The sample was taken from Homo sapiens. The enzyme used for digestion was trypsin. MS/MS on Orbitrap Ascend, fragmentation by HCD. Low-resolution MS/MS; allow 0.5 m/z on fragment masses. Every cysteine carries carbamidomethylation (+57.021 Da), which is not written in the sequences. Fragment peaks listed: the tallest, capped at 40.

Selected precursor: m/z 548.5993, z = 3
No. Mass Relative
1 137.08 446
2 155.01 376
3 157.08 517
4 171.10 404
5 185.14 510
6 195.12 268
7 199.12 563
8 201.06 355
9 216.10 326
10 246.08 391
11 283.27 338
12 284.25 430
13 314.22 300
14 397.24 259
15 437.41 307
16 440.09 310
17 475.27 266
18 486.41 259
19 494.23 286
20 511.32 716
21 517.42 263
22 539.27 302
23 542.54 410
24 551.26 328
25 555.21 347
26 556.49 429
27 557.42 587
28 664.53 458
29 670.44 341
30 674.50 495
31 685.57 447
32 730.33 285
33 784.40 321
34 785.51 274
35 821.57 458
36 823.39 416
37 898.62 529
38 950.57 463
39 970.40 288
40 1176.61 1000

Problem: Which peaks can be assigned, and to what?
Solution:
185.14: y1
284.25: y2
397.24: y3
511.32: y4
674.50: y5
821.57: y6
950.57: y7
475.27: y7^2
1176.61: y9
283.27: b5^2
823.39: b7
970.40: b8
730.33: b12^2
494.23: y4-17
246.08: a2

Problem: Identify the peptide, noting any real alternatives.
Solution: CLGHPEEFYNLVR(+10) [firm]

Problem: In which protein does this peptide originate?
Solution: Squalene synthase (FDFT1, P37268), residues 6 to 18.

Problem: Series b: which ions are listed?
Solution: b5, b7, b8 and b12.

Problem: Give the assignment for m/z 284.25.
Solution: m/z: 284.25 | Ion: y2 | Description: the last 2 residues (VR), charge 1+